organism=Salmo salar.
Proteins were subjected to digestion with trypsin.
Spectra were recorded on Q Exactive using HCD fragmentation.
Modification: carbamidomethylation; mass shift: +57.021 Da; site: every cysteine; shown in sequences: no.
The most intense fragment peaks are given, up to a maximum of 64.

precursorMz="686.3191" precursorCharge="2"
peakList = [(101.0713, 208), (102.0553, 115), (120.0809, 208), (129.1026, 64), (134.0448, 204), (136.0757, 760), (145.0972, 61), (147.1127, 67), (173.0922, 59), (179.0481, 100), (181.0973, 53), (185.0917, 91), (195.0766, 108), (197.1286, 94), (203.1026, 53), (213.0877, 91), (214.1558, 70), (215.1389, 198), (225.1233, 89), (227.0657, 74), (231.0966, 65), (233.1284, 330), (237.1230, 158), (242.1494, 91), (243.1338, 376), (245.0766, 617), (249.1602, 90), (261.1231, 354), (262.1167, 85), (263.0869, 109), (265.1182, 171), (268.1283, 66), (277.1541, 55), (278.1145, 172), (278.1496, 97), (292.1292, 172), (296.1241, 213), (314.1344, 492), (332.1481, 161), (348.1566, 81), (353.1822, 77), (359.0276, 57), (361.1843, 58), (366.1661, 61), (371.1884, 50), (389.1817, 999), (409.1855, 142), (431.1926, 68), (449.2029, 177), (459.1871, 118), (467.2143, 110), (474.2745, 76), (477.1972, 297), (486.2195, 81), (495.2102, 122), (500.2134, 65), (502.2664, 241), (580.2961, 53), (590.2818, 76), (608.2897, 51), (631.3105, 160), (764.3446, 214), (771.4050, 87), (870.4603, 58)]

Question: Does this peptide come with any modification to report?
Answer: None to report.

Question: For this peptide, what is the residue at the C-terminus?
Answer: Aspartate (D)

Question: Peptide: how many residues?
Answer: Length: 11 residues.

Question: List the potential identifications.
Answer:
1) ETTYIPYQLED, secure

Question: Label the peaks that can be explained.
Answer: internal-PYQ (389.1817), imm Y (136.0757), y2-H2O (245.0766), b3-H2O (314.1344), b4-H2O (477.1972), internal-IPYQ (502.2664), y6 (764.3446), imm Q (101.0713), y1 (134.0448), b3 (332.1481), internal-PYQLE (631.3105), b4 (495.2102), a1 (102.0553), a4 (467.2143), y2 (263.0869), b2-H2O (213.0877), internal-TTY-H2O (348.1566), y4-H2O (486.2195), b5-H2O (590.2818), b2 (231.0966), internal-TTY (366.1661), a5 (580.2961), a2 (203.1026), b5 (608.2897)

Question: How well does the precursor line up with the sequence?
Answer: Theory gives m/z 686.3194; the error is then -0.4 ppm.

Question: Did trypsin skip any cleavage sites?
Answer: Zero missed sites.